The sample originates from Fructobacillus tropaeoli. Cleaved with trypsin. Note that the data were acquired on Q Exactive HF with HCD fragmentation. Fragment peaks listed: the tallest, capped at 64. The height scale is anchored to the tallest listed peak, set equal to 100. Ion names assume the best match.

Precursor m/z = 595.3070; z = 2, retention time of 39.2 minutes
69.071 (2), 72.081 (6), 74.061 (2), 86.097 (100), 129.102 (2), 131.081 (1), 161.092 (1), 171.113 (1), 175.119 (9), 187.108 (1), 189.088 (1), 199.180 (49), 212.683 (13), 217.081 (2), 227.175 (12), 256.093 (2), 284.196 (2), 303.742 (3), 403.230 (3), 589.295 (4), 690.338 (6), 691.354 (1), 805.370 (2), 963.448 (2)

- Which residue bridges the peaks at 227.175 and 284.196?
  The distance between the peaks is 57.021, which fits the residue mass of glycine (G), 57.021.

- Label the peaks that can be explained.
  y1 +R at 175.12; y3 +LD at 403.23; y5 +GE at 589.30; y6 +T at 690.34; y7 +D at 805.37; y9 +GT at 963.45; b2 +IL at 227.18; b3 +G at 284.20; a2 at 199.18; internal LG at 171.11; internal TD-CO at 189.09; internal TD at 217.08; immonium T at 74.06; immonium L/I at 86.10

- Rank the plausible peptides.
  {"ILGTDTGELDR": "99%"}

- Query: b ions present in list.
  b2 and b3.

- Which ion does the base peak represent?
  m/z 86.097, ion immonium L/I, the immonium ion of leucine or isoleucine.

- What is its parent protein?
  LytR-Cps2A-Psr (LCP) family (Peptidoglyca n teichoic acid transferase) (Cps2a) (FTRO_0041500, A0A3F3H9F5), residues 87 to 97.